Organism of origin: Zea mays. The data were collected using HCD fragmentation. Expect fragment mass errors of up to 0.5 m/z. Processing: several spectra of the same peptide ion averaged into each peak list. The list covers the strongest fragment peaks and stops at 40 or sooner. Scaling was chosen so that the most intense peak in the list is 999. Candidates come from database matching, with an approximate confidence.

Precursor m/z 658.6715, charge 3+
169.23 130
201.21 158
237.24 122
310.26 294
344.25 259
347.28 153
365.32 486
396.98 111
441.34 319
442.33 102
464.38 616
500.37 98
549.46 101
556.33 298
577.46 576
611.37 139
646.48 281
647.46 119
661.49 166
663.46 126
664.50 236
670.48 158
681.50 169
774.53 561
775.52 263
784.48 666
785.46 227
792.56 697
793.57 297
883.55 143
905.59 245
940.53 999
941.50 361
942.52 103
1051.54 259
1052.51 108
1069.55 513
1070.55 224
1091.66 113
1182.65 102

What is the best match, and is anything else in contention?
1. NLHVLSQIEGVDLDMYK, probability 99%

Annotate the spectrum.
310.26 (y2+) | 347.28 (b3-H2O+) | 365.32 (b3+) | 396.98 (b7++) | 441.34 (y3+) | 442.33 (y3+ iso1) | 464.38 (b4+) | 549.46 (a5+) | 556.33 (y4+) | 577.46 (b5+) | 646.48 (b6-H2O+) | 664.50 (b6+) | 774.53 (b7-H2O+) | 784.48 (y6+) | 785.46 (y6+ iso1) | 792.56 (b7+) | 793.57 (b7+ iso1) | 883.55 (y7+) | 905.59 (b8+) | 940.53 (y8+) | 941.50 (y8+ iso1) | 1051.54 (y9-H2O+) | 1052.51 (y9-H2O+ iso1) | 1069.55 (y9+) | 1070.55 (y9+ iso1) | 1091.66 (b10+) | 1182.65 (y10+)

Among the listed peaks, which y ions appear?
y2, y3, y4, y6, y7, y8, y9 and y10.